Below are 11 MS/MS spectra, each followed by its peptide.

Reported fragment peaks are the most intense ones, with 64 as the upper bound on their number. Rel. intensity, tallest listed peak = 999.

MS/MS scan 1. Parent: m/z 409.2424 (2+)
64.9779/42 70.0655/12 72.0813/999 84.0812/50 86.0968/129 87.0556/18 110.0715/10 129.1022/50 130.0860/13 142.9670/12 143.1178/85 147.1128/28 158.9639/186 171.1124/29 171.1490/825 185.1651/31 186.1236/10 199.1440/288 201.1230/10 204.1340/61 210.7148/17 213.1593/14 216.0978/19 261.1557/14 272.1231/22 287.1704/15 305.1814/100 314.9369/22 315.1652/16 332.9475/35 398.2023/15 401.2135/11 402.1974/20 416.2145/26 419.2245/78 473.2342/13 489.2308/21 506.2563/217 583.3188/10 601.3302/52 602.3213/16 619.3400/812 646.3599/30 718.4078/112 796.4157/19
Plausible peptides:
1. VVLSNTGK	0.99
Mods: none | Molecular formula: C35H64N10O12 | Bonds covered: 7 of 7
Peak identities:
64.9779/42[?] 70.0655/12[?] 72.0813/999[V immonium] 84.0812/50[K-NH3 immonium] 86.0968/129[L/I immonium] 87.0556/18[N immonium] 110.0715/10[?] 129.1022/50[y1-H2O] 130.0860/13[y1-NH3] 142.9670/12[?] 143.1178/85[?] 147.1128/28[y1] 158.9639/186[?] 171.1124/29[?] 171.1490/825[a2] 185.1651/31[VL-CO internal] 186.1236/10[y2-H2O] 199.1440/288[b2] 201.1230/10[LS internal] 204.1340/61[y2] 210.7148/17[?] 213.1593/14[VL internal] 216.0978/19[NT internal] 261.1557/14[?] 272.1231/22[?] 287.1704/15[y3-H2O] 305.1814/100[y3] 314.9369/22[?] 315.1652/16[LSN internal] 332.9475/35[?] 398.2023/15[?] 401.2135/11[y4-H2O] 402.1974/20[y4-NH3] 416.2145/26[LSNT internal] 419.2245/78[y4] 473.2342/13[?] 489.2308/21[y5-NH3] 506.2563/217[y5] 583.3188/10[?] 601.3302/52[y6-H2O] 602.3213/16[?] 619.3400/812[y6] 646.3599/30[?] 718.4078/112[y7] 796.4157/19[?]

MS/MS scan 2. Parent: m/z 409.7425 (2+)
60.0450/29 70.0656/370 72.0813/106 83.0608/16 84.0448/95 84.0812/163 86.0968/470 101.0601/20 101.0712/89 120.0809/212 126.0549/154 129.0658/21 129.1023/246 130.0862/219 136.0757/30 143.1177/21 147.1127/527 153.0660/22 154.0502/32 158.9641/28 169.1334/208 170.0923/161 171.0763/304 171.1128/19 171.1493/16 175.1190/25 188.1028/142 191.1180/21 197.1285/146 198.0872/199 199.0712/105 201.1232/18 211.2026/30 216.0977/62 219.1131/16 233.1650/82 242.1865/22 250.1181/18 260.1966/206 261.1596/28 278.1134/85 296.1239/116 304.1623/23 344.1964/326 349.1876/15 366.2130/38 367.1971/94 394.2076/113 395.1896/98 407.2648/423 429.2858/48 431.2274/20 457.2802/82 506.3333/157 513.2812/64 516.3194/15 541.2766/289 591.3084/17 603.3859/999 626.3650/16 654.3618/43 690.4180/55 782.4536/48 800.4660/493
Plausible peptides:
1. QSPVFIK	0.99
Mods: none | Molecular formula: C39H63N9O10 | Bonds covered: 6 of 6
Peak identities:
60.0450/29[S immonium] 70.0656/370[P immonium] 72.0813/106[V immonium] 83.0608/16[?] 84.0448/95[Q-NH3 immonium] 84.0812/163[K-NH3 immonium] 86.0968/470[L/I immonium] 101.0601/20[?] 101.0712/89[a1] 120.0809/212[F immonium] 126.0549/154[?] 129.0658/21[?] 129.1023/246[y1-H2O] 130.0862/219[y1-NH3] 136.0757/30[?] 143.1177/21[?] 147.1127/527[y1] 153.0660/22[?] 154.0502/32[?] 158.9641/28[?] 169.1334/208[PV-CO internal] 170.0923/161[?] 171.0763/304[?] 171.1128/19[?] 171.1493/16[?] 175.1190/25[?] 188.1028/142[a2] 191.1180/21[?] 197.1285/146[PV internal] 198.0872/199[b2-H2O] 199.0712/105[b2-NH3] 201.1232/18[?] 211.2026/30[?] 216.0977/62[b2] 219.1131/16[?] 233.1650/82[FI-CO internal] 242.1865/22[y2-H2O] 250.1181/18[?] 260.1966/206[y2] 261.1596/28[FI internal] 278.1134/85[?] 296.1239/116[b3-NH3] 304.1623/23[?] 344.1964/326[PVF internal] 349.1876/15[?] 366.2130/38[?] 367.1971/94[?] 394.2076/113[b4-H2O] 395.1896/98[b4-NH3] 407.2648/423[y3] 429.2858/48[?] 431.2274/20[SPVF internal] 457.2802/82[PVFI internal] 506.3333/157[y4] 513.2812/64[?] 516.3194/15[?] 541.2766/289[b5-H2O] 591.3084/17[?] 603.3859/999[y5] 626.3650/16[?] 654.3618/43[b6-H2O] 690.4180/55[y6] 782.4536/48[?] 800.4660/493[?]

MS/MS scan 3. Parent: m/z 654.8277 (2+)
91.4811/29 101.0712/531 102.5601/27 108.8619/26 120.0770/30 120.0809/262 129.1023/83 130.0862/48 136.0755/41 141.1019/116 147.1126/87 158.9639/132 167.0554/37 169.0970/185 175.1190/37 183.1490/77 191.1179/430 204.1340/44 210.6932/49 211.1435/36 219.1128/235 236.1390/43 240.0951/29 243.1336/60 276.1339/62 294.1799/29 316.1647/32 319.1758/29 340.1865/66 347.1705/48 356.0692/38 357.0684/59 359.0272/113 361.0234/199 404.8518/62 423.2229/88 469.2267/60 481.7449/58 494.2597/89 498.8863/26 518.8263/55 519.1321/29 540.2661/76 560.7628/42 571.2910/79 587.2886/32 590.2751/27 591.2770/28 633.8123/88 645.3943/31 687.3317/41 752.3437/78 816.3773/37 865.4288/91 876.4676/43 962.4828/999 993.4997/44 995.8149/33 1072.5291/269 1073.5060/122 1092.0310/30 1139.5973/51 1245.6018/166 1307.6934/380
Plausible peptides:
1. AFQPLEEAFEK	0.99
Mods: none | Molecular formula: C61H89N13O19 | Bonds covered: 7 of 10
Peak identities:
91.4811/29[?] 101.0712/531[Q immonium] 102.5601/27[?] 108.8619/26[?] 120.0770/30[?] 120.0809/262[F immonium] 129.1023/83[y1-H2O] 130.0862/48[y1-NH3] 136.0755/41[?] 141.1019/116[?] 147.1126/87[y1] 158.9639/132[?] 167.0554/37[?] 169.0970/185[?] 175.1190/37[?] 183.1490/77[PL-CO internal] 191.1179/430[a2] 204.1340/44[?] 210.6932/49[?] 211.1435/36[PL internal] 219.1128/235[b2] 236.1390/43[?] 240.0951/29[?] 243.1336/60[LE internal] 276.1339/62[FQ internal] 294.1799/29[?] 316.1647/32[?] 319.1758/29[a3] 340.1865/66[PLE internal] 347.1705/48[b3] 356.0692/38[?] 357.0684/59[?] 359.0272/113[?] 361.0234/199[?] 404.8518/62[?] 423.2229/88[y3] 469.2267/60[PLEE internal] 481.7449/58[y8++] 494.2597/89[y4] 498.8863/26[?] 518.8263/55[?] 519.1321/29[?] 540.2661/76[PLEEA internal] 560.7628/42[?] 571.2910/79[?] 587.2886/32[?] 590.2751/27[?] 591.2770/28[?] 633.8123/88[?] 645.3943/31[?] 687.3317/41[PLEEAF internal] 752.3437/78[y6] 816.3773/37[?] 865.4288/91[y7] 876.4676/43[?] 962.4828/999[y8] 993.4997/44[?] 995.8149/33[?] 1072.5291/269[y9-H2O] 1073.5060/122[y9-NH3] 1092.0310/30[?] 1139.5973/51[?] 1245.6018/166[?] 1307.6934/380[?]

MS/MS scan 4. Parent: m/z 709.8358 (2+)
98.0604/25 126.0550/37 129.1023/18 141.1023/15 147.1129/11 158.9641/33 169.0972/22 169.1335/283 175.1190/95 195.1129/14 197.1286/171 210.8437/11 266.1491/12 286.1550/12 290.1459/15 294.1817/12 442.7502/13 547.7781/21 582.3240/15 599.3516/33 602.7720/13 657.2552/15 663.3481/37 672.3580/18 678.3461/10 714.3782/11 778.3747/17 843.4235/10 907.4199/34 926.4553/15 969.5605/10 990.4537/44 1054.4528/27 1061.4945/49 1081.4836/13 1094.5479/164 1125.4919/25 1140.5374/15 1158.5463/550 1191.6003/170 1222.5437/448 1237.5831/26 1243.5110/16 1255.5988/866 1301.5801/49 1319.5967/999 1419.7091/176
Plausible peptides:
1. VPPAM[Oxidation]EDLM[Oxidation]IDR	0.99
Mods: oxidation on M5 and oxidation on M9 | Molecular formula: C59H99N15O21S2 | Bonds covered: 9 of 11
Peak identities:
98.0604/25[?] 126.0550/37[?] 129.1023/18[?] 141.1023/15[PA-CO internal] 147.1129/11[?] 158.9641/33[?] 169.0972/22[PA internal] 169.1335/283[a2] 175.1190/95[y1] 195.1129/14[PP internal] 197.1286/171[b2] 210.8437/11[?] 266.1491/12[PPA internal] 286.1550/12[?] 290.1459/15[y2] 294.1817/12[b3] 442.7502/13[?] 547.7781/21[?] 582.3240/15[?] 599.3516/33[y5-CH4SO] 602.7720/13[y10-H2O++] 657.2552/15[PPAM[Oxidation]ED internal] 663.3481/37[y5] 672.3580/18[?] 678.3461/10[?] 714.3782/11[y6-CH4SO] 778.3747/17[y6] 843.4235/10[y7-CH4SO] 907.4199/34[y7] 926.4553/15[?] 969.5605/10[?] 990.4537/44[y8-CH4SO] 1054.4528/27[y8] 1061.4945/49[y9-CH4SO] 1081.4836/13[?] 1094.5479/164[?] 1125.4919/25[y9] 1140.5374/15[?] 1158.5463/550[y10-CH4SO] 1191.6003/170[?] 1222.5437/448[y10] 1237.5831/26[?] 1243.5110/16[?] 1255.5988/866[y11-CH4SO] 1301.5801/49[y11-H2O] 1319.5967/999[y11] 1419.7091/176[?]

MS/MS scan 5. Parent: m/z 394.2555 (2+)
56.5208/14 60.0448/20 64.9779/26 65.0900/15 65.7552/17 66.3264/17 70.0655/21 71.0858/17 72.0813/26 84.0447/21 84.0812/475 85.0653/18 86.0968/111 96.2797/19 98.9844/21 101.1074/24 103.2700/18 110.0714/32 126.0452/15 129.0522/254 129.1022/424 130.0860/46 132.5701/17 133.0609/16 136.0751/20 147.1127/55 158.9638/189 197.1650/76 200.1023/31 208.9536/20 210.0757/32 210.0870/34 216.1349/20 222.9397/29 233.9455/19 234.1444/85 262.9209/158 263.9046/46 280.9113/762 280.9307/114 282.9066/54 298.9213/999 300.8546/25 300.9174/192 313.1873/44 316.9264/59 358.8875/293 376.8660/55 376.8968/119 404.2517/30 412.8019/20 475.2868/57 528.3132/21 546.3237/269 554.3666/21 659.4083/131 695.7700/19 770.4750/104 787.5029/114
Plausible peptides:
1. KIAAGLSK	0.90
Mods: none | Molecular formula: C35H66N10O10 | Bonds covered: 6 of 7
Peak identities:
56.5208/14[?] 60.0448/20[S immonium] 64.9779/26[?] 65.0900/15[?] 65.7552/17[?] 66.3264/17[?] 70.0655/21[?] 71.0858/17[?] 72.0813/26[?] 84.0447/21[?] 84.0812/475[K-NH3 immonium] 85.0653/18[?] 86.0968/111[L/I immonium] 96.2797/19[?] 98.9844/21[?] 101.1074/24[a1] 103.2700/18[?] 110.0714/32[?] 126.0452/15[?] 129.0522/254[?] 129.1022/424[y1-H2O] 130.0860/46[y1-NH3] 132.5701/17[?] 133.0609/16[?] 136.0751/20[?] 147.1127/55[y1] 158.9638/189[?] 197.1650/76[?] 200.1023/31[?] 208.9536/20[?] 210.0757/32[?] 210.0870/34[?] 216.1349/20[y2-H2O] 222.9397/29[?] 233.9455/19[?] 234.1444/85[y2] 262.9209/158[?] 263.9046/46[?] 280.9113/762[?] 280.9307/114[?] 282.9066/54[?] 298.9213/999[?] 300.8546/25[?] 300.9174/192[?] 313.1873/44[?] 316.9264/59[?] 358.8875/293[?] 376.8660/55[?] 376.8968/119[?] 404.2517/30[y4] 412.8019/20[?] 475.2868/57[y5] 528.3132/21[y6-H2O] 546.3237/269[y6] 554.3666/21[b6] 659.4083/131[y7] 695.7700/19[?] 770.4750/104[?] 787.5029/114[precursor]

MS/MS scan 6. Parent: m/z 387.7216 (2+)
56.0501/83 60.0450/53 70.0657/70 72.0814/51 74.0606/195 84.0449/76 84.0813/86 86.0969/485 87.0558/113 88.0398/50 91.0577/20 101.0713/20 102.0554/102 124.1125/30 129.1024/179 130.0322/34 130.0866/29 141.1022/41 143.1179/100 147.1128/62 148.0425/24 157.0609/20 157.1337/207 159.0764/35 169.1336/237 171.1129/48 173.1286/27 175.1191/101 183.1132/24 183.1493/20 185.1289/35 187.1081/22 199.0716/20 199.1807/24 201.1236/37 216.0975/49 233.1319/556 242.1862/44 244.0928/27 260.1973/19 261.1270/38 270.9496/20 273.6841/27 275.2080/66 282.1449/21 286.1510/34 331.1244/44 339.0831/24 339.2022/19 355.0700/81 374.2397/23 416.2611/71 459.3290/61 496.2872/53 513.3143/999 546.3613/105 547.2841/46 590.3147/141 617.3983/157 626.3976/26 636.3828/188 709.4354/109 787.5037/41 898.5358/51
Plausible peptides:
1. AITDNLK	0.95
Mods: none | Molecular formula: C33H59N9O12 | Bonds covered: 4 of 6
Peak identities:
56.0501/83[?] 60.0450/53[?] 70.0657/70[?] 72.0814/51[?] 74.0606/195[T immonium] 84.0449/76[?] 84.0813/86[K-NH3 immonium] 86.0969/485[L/I immonium] 87.0558/113[N immonium] 88.0398/50[D immonium] 91.0577/20[?] 101.0713/20[?] 102.0554/102[?] 124.1125/30[?] 129.1024/179[y1-H2O] 130.0322/34[?] 130.0866/29[y1-NH3] 141.1022/41[?] 143.1179/100[?] 147.1128/62[y1] 148.0425/24[?] 157.0609/20[?] 157.1337/207[a2] 159.0764/35[?] 169.1336/237[?] 171.1129/48[?] 173.1286/27[?] 175.1191/101[?] 183.1132/24[?] 183.1493/20[?] 185.1289/35[b2] 187.1081/22[?] 199.0716/20[?] 199.1807/24[?] 201.1236/37[?] 216.0975/49[?] 233.1319/556[?] 242.1862/44[y2-H2O] 244.0928/27[?] 260.1973/19[y2] 261.1270/38[?] 270.9496/20[?] 273.6841/27[?] 275.2080/66[?] 282.1449/21[?] 286.1510/34[?] 331.1244/44[?] 339.0831/24[?] 339.2022/19[?] 355.0700/81[?] 374.2397/23[y3] 416.2611/71[?] 459.3290/61[?] 496.2872/53[?] 513.3143/999[?] 546.3613/105[?] 547.2841/46[?] 590.3147/141[y5] 617.3983/157[?] 626.3976/26[?] 636.3828/188[?] 709.4354/109[?] 787.5037/41[?] 898.5358/51[?]

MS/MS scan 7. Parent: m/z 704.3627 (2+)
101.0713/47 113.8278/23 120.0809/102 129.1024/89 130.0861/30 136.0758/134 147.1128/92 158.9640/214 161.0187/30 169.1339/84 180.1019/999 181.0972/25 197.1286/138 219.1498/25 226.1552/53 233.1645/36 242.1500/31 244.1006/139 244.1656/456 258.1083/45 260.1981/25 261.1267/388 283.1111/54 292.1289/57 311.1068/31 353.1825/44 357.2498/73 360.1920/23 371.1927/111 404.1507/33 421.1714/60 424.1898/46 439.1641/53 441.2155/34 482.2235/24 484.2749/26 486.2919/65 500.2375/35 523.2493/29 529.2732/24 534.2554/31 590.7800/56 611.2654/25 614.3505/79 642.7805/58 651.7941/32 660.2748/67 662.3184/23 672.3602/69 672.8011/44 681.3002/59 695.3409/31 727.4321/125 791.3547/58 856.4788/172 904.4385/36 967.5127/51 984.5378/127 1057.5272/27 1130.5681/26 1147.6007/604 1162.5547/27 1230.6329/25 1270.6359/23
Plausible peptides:
1. LM[Oxidation]YQELQELPK	0.99
Mods: oxidation on M2 | Molecular formula: C63H102N14O20S | Bonds covered: 9 of 10
Peak identities:
101.0713/47[Q immonium] 113.8278/23[?] 120.0809/102[?] 129.1024/89[y1-H2O] 130.0861/30[y1-NH3] 136.0758/134[Y immonium] 147.1128/92[y1] 158.9640/214[?] 161.0187/30[?] 169.1339/84[?] 180.1019/999[?] 181.0972/25[?] 197.1286/138[b2-CH4SO] 219.1498/25[?] 226.1552/53[y2-H2O] 233.1645/36[?] 242.1500/31[LQ internal] 244.1006/139[?] 244.1656/456[y2] 258.1083/45[QE internal] 260.1981/25[?] 261.1267/388[b2] 283.1111/54[M[Oxidation]Y-CO internal] 292.1289/57[YQ internal] 311.1068/31[M[Oxidation]Y internal] 353.1825/44[QEL-H2O internal] 357.2498/73[y3] 360.1920/23[b3-CH4SO] 371.1927/111[QEL internal] 404.1507/33[?] 421.1714/60[YQE internal] 424.1898/46[b3] 439.1641/53[M[Oxidation]YQ internal] 441.2155/34[?] 482.2235/24[?] 484.2749/26[LQEL internal] 486.2919/65[y4] 500.2375/35[ELQE internal] 523.2493/29[?] 529.2732/24[?] 534.2554/31[YQEL internal] 590.7800/56[?] 611.2654/25[?] 614.3505/79[y5] 642.7805/58[?] 651.7941/32[?] 660.2748/67[?] 662.3184/23[?] 672.3602/69[precursor-CH4SO++] 672.8011/44[?] 681.3002/59[?] 695.3409/31[?] 727.4321/125[y6] 791.3547/58[?] 856.4788/172[y7] 904.4385/36[?] 967.5127/51[y8-NH3] 984.5378/127[y8] 1057.5272/27[?] 1130.5681/26[y9-NH3] 1147.6007/604[y9] 1162.5547/27[?] 1230.6329/25[y10-CH4SO] 1270.6359/23[?]

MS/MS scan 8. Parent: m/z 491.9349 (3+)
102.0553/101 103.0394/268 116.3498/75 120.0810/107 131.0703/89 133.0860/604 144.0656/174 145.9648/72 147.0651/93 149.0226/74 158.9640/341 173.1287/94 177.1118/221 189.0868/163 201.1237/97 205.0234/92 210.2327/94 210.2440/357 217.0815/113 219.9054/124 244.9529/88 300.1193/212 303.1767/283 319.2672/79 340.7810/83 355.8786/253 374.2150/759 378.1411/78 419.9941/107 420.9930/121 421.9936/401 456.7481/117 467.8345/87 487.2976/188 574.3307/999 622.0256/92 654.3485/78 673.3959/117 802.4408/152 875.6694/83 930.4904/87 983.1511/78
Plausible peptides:
1. DTTILQEVSLAAGR	0.99
Mods: none | Molecular formula: C62H108N18O23 | Bonds covered: 8 of 13
Peak identities:
102.0553/101[E immonium] 103.0394/268[?] 116.3498/75[?] 120.0810/107[?] 131.0703/89[?] 133.0860/604[?] 144.0656/174[?] 145.9648/72[?] 147.0651/93[?] 149.0226/74[?] 158.9640/341[?] 173.1287/94[SL-CO internal] 177.1118/221[?] 189.0868/163[a2] 201.1237/97[SL internal] 205.0234/92[?] 210.2327/94[?] 210.2440/357[?] 217.0815/113[b2] 219.9054/124[?] 244.9529/88[?] 300.1193/212[b3-H2O] 303.1767/283[y3] 319.2672/79[?] 340.7810/83[?] 355.8786/253[?] 374.2150/759[y4] 378.1411/78[?] 419.9941/107[?] 420.9930/121[?] 421.9936/401[?] 456.7481/117[y9-H2O++] 467.8345/87[?] 487.2976/188[y5] 574.3307/999[y6] 622.0256/92[?] 654.3485/78[b6-H2O] 673.3959/117[y7] 802.4408/152[y8] 875.6694/83[?] 930.4904/87[y9] 983.1511/78[?]

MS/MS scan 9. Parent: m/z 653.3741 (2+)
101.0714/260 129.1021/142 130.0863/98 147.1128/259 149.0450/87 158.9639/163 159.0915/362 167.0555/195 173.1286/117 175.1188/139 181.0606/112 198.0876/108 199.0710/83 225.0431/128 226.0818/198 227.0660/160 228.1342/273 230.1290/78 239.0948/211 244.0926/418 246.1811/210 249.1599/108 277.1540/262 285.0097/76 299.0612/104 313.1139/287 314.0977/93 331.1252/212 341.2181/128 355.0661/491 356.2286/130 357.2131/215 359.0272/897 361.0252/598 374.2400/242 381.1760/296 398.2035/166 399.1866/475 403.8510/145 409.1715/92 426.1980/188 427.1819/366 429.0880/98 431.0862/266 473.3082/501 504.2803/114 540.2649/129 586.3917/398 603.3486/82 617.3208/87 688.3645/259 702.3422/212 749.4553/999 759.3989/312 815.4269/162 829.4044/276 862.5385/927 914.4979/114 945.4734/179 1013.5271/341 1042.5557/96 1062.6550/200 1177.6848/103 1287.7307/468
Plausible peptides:
1. QDSILYIVQVK	0.99
Mods: none | Molecular formula: C60H100N14O18 | Bonds covered: 10 of 10
Peak identities:
101.0714/260[a1] 129.1021/142[y1-H2O] 130.0863/98[y1-NH3] 147.1128/259[y1] 149.0450/87[?] 158.9639/163[?] 159.0915/362[?] 167.0555/195[?] 173.1286/117[?] 175.1188/139[?] 181.0606/112[?] 198.0876/108[?] 199.0710/83[?] 225.0431/128[?] 226.0818/198[b2-H2O] 227.0660/160[b2-NH3] 228.1342/273[VQ internal] 230.1290/78[?] 239.0948/211[?] 244.0926/418[b2] 246.1811/210[y2] 249.1599/108[LY-CO internal] 277.1540/262[LY internal] 285.0097/76[?] 299.0612/104[?] 313.1139/287[b3-H2O] 314.0977/93[b3-NH3] 331.1252/212[b3] 341.2181/128[IVQ internal] 355.0661/491[?] 356.2286/130[y3-H2O] 357.2131/215[y3-NH3] 359.0272/897[?] 361.0252/598[?] 374.2400/242[y3] 381.1760/296[?] 398.2035/166[?] 399.1866/475[?] 403.8510/145[?] 409.1715/92[?] 426.1980/188[b4-H2O] 427.1819/366[b4-NH3] 429.0880/98[?] 431.0862/266[?] 473.3082/501[y4] 504.2803/114[YIVQ internal] 540.2649/129[b5-NH3] 586.3917/398[y5] 603.3486/82[?] 617.3208/87[?] 688.3645/259[?] 702.3422/212[b6-H2O] 749.4553/999[y6] 759.3989/312[?] 815.4269/162[b7-H2O] 829.4044/276[?] 862.5385/927[y7] 914.4979/114[b8-H2O] 945.4734/179[?] 1013.5271/341[?] 1042.5557/96[b9-H2O] 1062.6550/200[y9] 1177.6848/103[y10] 1287.7307/468[?]

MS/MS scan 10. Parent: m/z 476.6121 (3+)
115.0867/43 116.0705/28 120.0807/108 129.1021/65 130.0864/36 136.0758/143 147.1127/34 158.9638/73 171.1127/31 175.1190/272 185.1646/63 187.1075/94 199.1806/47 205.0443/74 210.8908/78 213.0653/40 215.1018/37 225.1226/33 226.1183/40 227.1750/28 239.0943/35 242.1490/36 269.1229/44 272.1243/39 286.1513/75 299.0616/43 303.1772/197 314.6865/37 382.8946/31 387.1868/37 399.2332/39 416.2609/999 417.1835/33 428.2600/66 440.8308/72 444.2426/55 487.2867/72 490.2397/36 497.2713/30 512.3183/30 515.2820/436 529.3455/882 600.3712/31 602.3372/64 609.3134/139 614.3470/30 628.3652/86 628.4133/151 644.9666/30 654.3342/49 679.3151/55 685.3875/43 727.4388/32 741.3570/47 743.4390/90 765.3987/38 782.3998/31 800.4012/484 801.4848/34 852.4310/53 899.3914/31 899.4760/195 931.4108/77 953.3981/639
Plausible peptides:
1. KSDLALGDVILQR	0.99
Mods: none | Molecular formula: C62H110N18O20 | Bonds covered: 9 of 12
Peak identities:
115.0867/43[?] 116.0705/28[?] 120.0807/108[?] 129.1021/65[?] 130.0864/36[?] 136.0758/143[?] 147.1127/34[?] 158.9638/73[?] 171.1127/31[LG internal] 175.1190/272[y1] 185.1646/63[?] 187.1075/94[DV-CO internal] 199.1806/47[IL-CO internal] 205.0443/74[?] 210.8908/78[?] 213.0653/40[?] 215.1018/37[DV internal] 225.1226/33[?] 226.1183/40[?] 227.1750/28[IL internal] 239.0943/35[?] 242.1490/36[LQ internal] 269.1229/44[?] 272.1243/39[GDV internal] 286.1513/75[y2-NH3] 299.0616/43[?] 303.1772/197[y2] 314.6865/37[b6++] 382.8946/31[?] 387.1868/37[SDLA internal] 399.2332/39[y3-NH3] 416.2609/999[y3] 417.1835/33[?] 428.2600/66[?] 440.8308/72[?] 444.2426/55[b4] 487.2867/72[a5] 490.2397/36[?] 497.2713/30[b5-H2O] 512.3183/30[y4-NH3] 515.2820/436[b5] 529.3455/882[y4] 600.3712/31[a6] 602.3372/64[?] 609.3134/139[?] 614.3470/30[?] 628.3652/86[b6] 628.4133/151[y5] 644.9666/30[?] 654.3342/49[?] 679.3151/55[?] 685.3875/43[b7] 727.4388/32[?] 741.3570/47[?] 743.4390/90[y6] 765.3987/38[?] 782.3998/31[b8-H2O] 800.4012/484[?] 801.4848/34[?] 852.4310/53[?] 899.3914/31[?] 899.4760/195[b9] 931.4108/77[?] 953.3981/639[?]

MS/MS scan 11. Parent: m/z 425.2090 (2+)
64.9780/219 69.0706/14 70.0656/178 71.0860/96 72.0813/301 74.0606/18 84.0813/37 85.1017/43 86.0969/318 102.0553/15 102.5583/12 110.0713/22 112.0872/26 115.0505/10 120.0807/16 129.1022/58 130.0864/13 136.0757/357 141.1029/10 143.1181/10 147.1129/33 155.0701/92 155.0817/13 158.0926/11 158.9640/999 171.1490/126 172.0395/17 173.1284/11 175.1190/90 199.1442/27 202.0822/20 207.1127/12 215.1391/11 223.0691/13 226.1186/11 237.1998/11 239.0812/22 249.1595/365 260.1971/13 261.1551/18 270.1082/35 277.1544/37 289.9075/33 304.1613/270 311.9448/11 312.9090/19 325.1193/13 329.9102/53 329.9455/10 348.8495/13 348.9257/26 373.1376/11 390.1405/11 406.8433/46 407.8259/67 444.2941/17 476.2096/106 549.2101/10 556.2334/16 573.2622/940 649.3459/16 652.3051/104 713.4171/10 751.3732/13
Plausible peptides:
1. YIPGDER	0.85
Mods: none | Molecular formula: C37H56N10O13 | Bonds covered: 4 of 6
Peak identities:
64.9780/219[?] 69.0706/14[?] 70.0656/178[P immonium] 71.0860/96[?] 72.0813/301[?] 74.0606/18[?] 84.0813/37[?] 85.1017/43[?] 86.0969/318[L/I immonium] 102.0553/15[E immonium] 102.5583/12[?] 110.0713/22[?] 112.0872/26[R-NH3 immonium] 115.0505/10[?] 120.0807/16[?] 129.1022/58[?] 130.0864/13[?] 136.0757/357[Y immonium] 141.1029/10[?] 143.1181/10[?] 147.1129/33[?] 155.0701/92[?] 155.0817/13[PG internal] 158.0926/11[y1-NH3] 158.9640/999[?] 171.1490/126[?] 172.0395/17[?] 173.1284/11[?] 175.1190/90[y1] 199.1442/27[?] 202.0822/20[?] 207.1127/12[?] 215.1391/11[?] 223.0691/13[?] 226.1186/11[?] 237.1998/11[?] 239.0812/22[?] 249.1595/365[a2] 260.1971/13[?] 261.1551/18[?] 270.1082/35[PGD internal] 277.1544/37[b2] 289.9075/33[?] 304.1613/270[y2] 311.9448/11[?] 312.9090/19[?] 325.1193/13[?] 329.9102/53[?] 329.9455/10[?] 348.8495/13[?] 348.9257/26[?] 373.1376/11[?] 390.1405/11[?] 406.8433/46[?] 407.8259/67[?] 444.2941/17[?] 476.2096/106[y4] 549.2101/10[?] 556.2334/16[y5-NH3] 573.2622/940[y5] 649.3459/16[?] 652.3051/104[?] 713.4171/10[?] 751.3732/13[?]

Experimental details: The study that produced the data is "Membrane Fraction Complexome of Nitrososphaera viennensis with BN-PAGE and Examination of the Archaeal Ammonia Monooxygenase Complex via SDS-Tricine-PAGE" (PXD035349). Sampled organism(s): Nitrososphaera viennensis EN76. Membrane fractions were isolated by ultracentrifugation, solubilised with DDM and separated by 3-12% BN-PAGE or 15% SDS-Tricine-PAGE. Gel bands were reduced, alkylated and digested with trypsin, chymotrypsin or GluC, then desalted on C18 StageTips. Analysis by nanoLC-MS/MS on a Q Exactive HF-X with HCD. The proteins underwent trypsin digestion. Fragment m/z values are singly charged equivalents where a charge could be assigned, and as recorded otherwise.